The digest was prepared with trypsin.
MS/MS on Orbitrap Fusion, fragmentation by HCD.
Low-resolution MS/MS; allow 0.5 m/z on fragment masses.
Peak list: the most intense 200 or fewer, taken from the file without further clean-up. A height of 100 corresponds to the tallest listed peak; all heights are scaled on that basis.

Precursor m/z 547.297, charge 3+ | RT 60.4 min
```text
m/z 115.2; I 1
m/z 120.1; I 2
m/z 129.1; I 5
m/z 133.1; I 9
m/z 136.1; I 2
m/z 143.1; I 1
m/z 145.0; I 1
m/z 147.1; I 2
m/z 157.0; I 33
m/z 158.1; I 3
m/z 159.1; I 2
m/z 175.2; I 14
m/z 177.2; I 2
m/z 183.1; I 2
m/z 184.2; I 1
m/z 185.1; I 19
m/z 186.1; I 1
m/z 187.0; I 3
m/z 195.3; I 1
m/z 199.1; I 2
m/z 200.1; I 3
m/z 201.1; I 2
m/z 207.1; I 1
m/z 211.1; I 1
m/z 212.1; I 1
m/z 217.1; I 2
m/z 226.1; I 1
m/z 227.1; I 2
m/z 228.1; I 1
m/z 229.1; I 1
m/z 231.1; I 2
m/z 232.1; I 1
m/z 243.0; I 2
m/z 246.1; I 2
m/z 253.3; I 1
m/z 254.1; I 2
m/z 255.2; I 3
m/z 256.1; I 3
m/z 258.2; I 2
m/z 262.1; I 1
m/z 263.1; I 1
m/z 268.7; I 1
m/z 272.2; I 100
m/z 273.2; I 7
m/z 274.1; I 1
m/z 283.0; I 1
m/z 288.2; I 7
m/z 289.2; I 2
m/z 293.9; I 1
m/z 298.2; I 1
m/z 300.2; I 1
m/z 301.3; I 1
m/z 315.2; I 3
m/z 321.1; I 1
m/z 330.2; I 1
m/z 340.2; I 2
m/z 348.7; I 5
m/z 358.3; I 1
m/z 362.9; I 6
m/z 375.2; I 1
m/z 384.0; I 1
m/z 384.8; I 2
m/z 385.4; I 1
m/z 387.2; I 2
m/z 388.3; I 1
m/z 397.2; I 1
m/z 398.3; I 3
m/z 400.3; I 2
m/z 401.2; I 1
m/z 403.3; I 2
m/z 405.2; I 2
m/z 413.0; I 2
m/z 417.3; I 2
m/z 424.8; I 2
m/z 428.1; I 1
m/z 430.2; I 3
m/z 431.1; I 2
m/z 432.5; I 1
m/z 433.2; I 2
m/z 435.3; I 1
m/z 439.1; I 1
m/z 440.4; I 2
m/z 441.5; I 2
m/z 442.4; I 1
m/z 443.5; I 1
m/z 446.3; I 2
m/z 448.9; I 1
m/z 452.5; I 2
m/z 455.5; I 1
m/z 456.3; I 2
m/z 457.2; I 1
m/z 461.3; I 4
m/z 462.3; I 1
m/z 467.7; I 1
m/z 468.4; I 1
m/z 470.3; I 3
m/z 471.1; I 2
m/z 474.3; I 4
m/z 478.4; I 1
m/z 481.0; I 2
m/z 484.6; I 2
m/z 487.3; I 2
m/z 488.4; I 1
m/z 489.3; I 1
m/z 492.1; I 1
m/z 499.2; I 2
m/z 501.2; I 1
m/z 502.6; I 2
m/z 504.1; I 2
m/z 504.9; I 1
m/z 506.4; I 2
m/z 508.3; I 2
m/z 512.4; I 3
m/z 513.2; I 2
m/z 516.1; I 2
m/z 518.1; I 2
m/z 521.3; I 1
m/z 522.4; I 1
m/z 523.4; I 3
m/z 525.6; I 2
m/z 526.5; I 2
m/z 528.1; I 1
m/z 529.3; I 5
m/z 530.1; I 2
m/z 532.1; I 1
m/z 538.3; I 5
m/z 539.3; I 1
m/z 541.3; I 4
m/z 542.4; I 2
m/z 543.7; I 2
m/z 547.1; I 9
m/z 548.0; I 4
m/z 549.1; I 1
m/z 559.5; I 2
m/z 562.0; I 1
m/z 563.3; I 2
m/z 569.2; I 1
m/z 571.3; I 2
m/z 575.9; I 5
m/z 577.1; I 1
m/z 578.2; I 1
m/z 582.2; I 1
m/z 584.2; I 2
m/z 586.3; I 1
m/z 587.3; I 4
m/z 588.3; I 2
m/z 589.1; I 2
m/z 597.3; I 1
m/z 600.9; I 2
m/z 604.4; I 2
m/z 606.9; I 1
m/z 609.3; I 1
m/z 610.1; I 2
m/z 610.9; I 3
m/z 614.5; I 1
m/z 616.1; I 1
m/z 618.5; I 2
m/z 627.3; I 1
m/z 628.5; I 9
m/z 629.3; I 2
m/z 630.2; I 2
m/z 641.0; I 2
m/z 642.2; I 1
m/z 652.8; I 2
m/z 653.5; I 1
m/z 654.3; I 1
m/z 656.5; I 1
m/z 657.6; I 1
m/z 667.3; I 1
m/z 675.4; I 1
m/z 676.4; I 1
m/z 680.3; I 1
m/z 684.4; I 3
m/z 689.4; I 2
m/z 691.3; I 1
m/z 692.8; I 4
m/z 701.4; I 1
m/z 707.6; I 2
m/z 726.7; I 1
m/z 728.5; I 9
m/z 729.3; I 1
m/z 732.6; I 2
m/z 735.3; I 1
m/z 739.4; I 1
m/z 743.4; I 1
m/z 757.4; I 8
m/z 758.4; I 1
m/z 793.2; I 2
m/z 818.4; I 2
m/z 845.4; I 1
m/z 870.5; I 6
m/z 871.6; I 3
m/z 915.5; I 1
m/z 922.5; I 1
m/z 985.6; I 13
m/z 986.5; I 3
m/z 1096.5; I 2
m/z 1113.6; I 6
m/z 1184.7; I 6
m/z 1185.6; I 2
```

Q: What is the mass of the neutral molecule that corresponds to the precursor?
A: 1638.869 Da, which is the difference m/z − 1.00728 multiplied by 3.

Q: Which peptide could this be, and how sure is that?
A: ALAQDLEVVTGRDPR - secure

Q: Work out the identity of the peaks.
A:
- 175.2: y1+
- 272.2: y2+
- 387.2: y3+
- 571.3: y10++
- 628.5: y11++
- 728.5: y13++
- 185.1: b2+
- 256.1: b3+
- 470.3: b9++
- 255.2: y2-NH3+
- 157.0: a2+ or y1-H2O+

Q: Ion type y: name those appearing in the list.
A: y1, y2, y3, y10, y11 and y13.